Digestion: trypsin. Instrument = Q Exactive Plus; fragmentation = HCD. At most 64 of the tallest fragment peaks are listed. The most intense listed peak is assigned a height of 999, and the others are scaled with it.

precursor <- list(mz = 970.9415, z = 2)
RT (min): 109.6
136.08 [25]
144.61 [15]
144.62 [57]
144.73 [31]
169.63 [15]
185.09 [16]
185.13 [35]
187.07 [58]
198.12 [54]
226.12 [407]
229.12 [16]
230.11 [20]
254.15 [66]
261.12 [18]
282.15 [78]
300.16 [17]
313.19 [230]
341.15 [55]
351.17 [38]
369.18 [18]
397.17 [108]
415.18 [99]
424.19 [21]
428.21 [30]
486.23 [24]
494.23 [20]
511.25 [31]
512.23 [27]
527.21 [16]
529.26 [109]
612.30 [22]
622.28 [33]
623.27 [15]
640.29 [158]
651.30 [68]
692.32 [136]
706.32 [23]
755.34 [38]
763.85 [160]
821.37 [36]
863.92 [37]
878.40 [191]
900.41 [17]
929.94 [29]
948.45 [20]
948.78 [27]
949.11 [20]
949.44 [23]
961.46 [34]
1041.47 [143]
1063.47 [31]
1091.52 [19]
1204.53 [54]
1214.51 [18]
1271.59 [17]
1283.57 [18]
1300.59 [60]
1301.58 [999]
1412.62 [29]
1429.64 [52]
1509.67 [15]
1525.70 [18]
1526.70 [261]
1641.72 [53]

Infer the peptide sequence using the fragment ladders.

The uncharged mass of the precursor at m/z 970.9415 (2+) is 1939.868 Da.

From the C-terminus, the y series, with water plus one proton (19.018) as its origin:
y1 185.13: +166.11 = R(+10.01)
y2 313.19: +128.06 = Q
y3 428.21: +115.02 = D
y4 529.26: +101.05 = T
y5 692.32: +163.06 = Y
y6 878.40: +186.08 = W
y7 1041.47: +163.07 = Y
y8 1204.53: +163.06 = Y
y9 1301.58: +97.05 = P
y10 1429.64: +128.06 = Q
y11 1526.70: +97.06 = P
y12 1641.72: +115.02 = D
From the final y ion to the whole peptide (MH+): 299.16 = a mass that would fit L/I + W

b ladder, read from the N-terminal end, beginning with a proton (1.007):
b(n) 187.07: +186.06 = a mass that would fit W, or A + D, or E + G
b(n) 300.16: +113.09 = L/I
b(n) 415.18: +115.02 = D
b(n) 512.23: +97.05 = P
b(n) 640.29: +128.06 = Q
b(n) 900.41: +260.12 = a mass that would fit L/I + M(+15.99), or P + Y
b(n) 1063.47: +163.06 = Y
b(n) 1412.62: +349.15 = a mass that would fit W + Y

These singly charged ions give only part of the sequence: (186.06 Da)LDPQPYYWYTDQR[+10.0083]. Any L could be I.

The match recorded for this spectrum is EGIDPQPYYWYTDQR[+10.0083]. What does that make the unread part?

186.06 Da is EG, whose residues add up to 186.064.
The whole peptide comes to 1939.862 Da, against 1939.868 measured.

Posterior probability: 0.99
Assignments:
y1: 185.13
y2: 313.19
y3: 428.21
y4: 529.26
y5: 692.32
y6: 878.40
y7: 1041.47
y8: 1204.53
y9: 1301.58
y9^2+: 651.30
y10: 1429.64
y11: 1526.70
y11^2+: 763.85
y12: 1641.72
y12^2+: 821.37
b2: 187.07
b3: 300.16
b4: 415.18
b5: 512.23
b6: 640.29
b8: 900.41
b9: 1063.47
b11: 1412.62
y4-H2O: 511.25
y9-H2O: 1283.57
y10-H2O^2+: 706.32
y11-NH3: 1509.67
y11-NH3^2+: 755.34
b3-H2O: 282.15
b4-H2O: 397.17
b5-H2O: 494.23
b6-H2O: 622.28
b6-NH3: 623.27
a6: 612.30
internal PQ-CO: 198.12
internal PQ: 226.12
internal ID: 229.12
internal PY: 261.12
internal DPQ: 341.15
internal PYY: 424.19
internal PQPY: 486.23
Y immonium: 136.08